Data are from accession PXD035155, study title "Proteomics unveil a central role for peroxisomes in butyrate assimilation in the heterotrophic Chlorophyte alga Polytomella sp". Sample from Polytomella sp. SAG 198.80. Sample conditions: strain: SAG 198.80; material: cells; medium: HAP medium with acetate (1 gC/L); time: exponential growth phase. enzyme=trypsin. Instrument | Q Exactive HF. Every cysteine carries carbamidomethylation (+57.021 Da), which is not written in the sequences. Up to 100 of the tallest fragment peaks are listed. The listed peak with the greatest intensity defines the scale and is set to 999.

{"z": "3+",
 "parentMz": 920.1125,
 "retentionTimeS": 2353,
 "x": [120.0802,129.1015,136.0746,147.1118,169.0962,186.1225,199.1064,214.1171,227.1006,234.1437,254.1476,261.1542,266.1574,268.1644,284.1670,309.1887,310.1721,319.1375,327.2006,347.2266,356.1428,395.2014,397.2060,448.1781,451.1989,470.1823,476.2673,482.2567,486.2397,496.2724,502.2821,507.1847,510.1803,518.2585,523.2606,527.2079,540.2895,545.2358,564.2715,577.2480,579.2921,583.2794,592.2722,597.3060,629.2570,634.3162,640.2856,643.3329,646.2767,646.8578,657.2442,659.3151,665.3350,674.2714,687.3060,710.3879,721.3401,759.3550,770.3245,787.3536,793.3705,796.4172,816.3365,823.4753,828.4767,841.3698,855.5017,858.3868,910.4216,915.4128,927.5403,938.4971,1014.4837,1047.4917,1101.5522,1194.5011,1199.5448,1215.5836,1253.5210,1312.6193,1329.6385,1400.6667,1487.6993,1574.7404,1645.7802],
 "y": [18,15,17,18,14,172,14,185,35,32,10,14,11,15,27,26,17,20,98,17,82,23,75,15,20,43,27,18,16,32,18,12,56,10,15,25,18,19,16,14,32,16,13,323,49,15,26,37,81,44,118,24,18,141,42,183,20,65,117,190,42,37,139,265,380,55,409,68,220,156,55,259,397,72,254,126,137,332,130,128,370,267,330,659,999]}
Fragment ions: [(147.1118, "y(1)"), (284.1670, "y(2)"), (540.2895, "y(4)"), (597.3060, "y(5)"), (710.3879, "y(6)"), (823.4753, "y(7)"), (938.4971, "y(8)"), (1101.5522, "y(9)"), (1215.5836, "y(10)"), (1329.6385, "y(11)"), (665.3350, "y(11) 2+"), (1400.6667, "y(12)"), (1487.6993, "y(13)"), (1574.7404, "y(14)"), (1645.7802, "y(15)"), (214.1171, "b(2)"), (327.2006, "b(3)"), (129.1015, "y(1)-H2O"), (266.1574, "y(2)-H2O"), (395.2014, "y(3)-NH3"), (523.2606, "y(4)-NH3"), (1312.6193, "y(11)-NH3"), (309.1887, "b(3)-H2O"), (310.1721, "b(3)-NH3"), (186.1225, "a(2)"), (199.1064, "int. PE-CO"), (227.1006, "int. PE"), (319.1375, "int. NGF"), (356.1428, "int. PEE"), (448.1781, "int. ENGF"), (451.1989, "int. GQQH"), (470.1823, "int. PEEN"), (527.2079, "int. PEENG"), (674.2714, "int. PEENGF"), (120.0802, "imm F"), (136.0746, "imm Y")]
Peptide: NVLPEENGFIASSANNYDLLGQQHK
Reliability: 0.99
Also possible: none
Mods: none
Calculated monoisotopic mass: 2757.3358 Da
Mass error: -7.3 ppm
Explained intensity: 59%
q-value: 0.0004